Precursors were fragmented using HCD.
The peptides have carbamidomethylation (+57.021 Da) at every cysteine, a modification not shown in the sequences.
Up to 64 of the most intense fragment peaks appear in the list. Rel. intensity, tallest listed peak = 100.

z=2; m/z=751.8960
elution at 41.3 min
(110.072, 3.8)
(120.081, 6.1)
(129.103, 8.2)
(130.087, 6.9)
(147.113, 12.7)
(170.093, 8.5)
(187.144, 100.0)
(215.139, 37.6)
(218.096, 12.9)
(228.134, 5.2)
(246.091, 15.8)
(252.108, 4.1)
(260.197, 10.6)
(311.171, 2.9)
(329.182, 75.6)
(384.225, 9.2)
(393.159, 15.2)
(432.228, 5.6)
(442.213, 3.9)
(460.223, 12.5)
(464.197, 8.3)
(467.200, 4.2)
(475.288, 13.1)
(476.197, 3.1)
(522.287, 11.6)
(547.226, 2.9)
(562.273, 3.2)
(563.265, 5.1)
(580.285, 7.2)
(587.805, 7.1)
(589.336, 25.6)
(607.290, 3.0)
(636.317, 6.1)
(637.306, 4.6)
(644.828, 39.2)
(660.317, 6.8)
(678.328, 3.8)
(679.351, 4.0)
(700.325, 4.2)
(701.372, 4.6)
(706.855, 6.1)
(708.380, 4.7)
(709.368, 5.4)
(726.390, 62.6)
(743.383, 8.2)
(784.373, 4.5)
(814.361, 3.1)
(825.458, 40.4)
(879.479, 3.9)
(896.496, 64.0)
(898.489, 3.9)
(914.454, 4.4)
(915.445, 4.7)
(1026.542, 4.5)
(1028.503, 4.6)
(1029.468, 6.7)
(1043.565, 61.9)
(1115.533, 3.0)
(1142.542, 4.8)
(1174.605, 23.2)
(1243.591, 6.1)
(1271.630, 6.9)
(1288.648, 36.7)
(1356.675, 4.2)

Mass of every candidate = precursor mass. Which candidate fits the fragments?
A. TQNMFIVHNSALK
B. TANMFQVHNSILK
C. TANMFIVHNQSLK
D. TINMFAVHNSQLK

D, namely TINMFAVHNSQLK. A count of matched b and y ions gives 5 for A, 5 for B, 12 for C and 24 for D.

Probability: 99%
Ion assignments:
147.113	y1
260.197	y2
475.288	y4
589.336	y5
726.390	y6
825.458	y7
896.496	y8
1043.565	y9
522.287	y9^2+
1174.605	y10
587.805	y10^2+
1288.648	y11
644.828	y11^2+
701.372	y12^2+
215.139	b2
329.182	b3
460.223	b4
607.290	b5
678.328	b6
914.454	b8
1028.503	b9
1115.533	b10
1243.591	b11
1356.675	b12
129.103	y1-H2O
130.087	y1-NH3
708.380	y6-H2O
709.368	y6-NH3
1026.542	y9-NH3
1271.630	y11-NH3
636.317	y11-NH3^2+
311.171	b3-H2O
442.213	b4-H2O
660.317	b6-H2O
187.144	a2
432.228	a4
743.383	precursor-NH3^2+
218.096	int. NM-CO
228.134	int. IN
246.091	int. NM
252.108	int. HN
393.159	int. NMF
464.197	int. NMFA
467.200	int. HNSQ
110.072	imm H
120.081	imm F